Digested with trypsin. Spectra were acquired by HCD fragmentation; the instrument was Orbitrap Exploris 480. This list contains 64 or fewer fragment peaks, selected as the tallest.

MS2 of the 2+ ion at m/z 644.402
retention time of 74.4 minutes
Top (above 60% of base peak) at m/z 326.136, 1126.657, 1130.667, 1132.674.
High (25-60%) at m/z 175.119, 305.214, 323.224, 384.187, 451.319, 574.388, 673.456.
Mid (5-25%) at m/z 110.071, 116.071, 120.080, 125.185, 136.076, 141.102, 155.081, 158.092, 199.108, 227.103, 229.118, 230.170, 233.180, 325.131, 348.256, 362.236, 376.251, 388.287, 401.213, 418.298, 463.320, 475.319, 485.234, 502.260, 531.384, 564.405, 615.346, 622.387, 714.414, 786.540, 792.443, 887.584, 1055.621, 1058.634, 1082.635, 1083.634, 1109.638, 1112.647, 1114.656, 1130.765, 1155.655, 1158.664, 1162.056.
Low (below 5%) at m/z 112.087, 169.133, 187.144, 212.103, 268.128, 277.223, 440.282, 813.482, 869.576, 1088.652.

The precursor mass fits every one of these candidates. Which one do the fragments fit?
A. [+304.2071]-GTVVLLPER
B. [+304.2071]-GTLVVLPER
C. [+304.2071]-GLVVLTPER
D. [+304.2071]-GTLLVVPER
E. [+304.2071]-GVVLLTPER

The answer is C. Ion matches (b and y): 4 for A, 4 for B, 12 for C, 4 for D and 8 for E.

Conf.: firm, 99%
Peak assignments:
112.087 → imm R-17
158.092 → y1-17
175.119 → y1
305.214 → whole tag
362.236 → b1
384.187 → y3-17
401.213 → y3
475.319 → b2
485.234 → y4-17
502.260 → y4
574.388 → b3
615.346 → y5
673.456 → b4
714.414 → y6
786.540 → b5
813.482 → y7
869.576 → b6-18
887.584 → b6